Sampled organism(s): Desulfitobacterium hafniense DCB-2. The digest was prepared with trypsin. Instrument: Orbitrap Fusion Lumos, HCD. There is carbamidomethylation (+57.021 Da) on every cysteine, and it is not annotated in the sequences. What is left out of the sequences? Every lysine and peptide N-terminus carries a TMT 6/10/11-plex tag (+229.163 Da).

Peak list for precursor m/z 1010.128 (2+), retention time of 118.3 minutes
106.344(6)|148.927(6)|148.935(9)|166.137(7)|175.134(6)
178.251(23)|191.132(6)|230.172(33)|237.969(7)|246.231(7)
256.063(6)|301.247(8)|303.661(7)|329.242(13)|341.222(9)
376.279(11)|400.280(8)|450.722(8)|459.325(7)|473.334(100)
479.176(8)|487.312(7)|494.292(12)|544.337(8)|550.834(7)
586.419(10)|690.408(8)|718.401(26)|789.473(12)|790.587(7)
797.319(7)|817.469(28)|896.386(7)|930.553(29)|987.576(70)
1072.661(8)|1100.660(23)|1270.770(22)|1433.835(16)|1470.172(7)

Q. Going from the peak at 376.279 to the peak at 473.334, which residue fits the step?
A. A residue mass of 97.053, that of proline (P), matches the observed gap of 97.055.

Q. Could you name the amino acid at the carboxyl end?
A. K, lysine.

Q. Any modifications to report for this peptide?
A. None to report.

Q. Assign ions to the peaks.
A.
230.172: tag ion
301.247: a_1+
329.242: b_1+
341.222: int GIVA
376.279: y_1+
400.280: b_2+
473.334: y_2+
487.312: b_3+
544.337: b_4+
586.419: y_3+
690.408: a_6+
718.401: b_6+
789.473: a_7+
817.469: b_7+
930.553: b_8+
987.576: b_9+
1072.661: y_8-NH3+
1100.660: b_10+
1270.770: b_12+
1433.835: b_13+

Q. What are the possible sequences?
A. VASGSSVLGIVAYIPK (confidence 99%)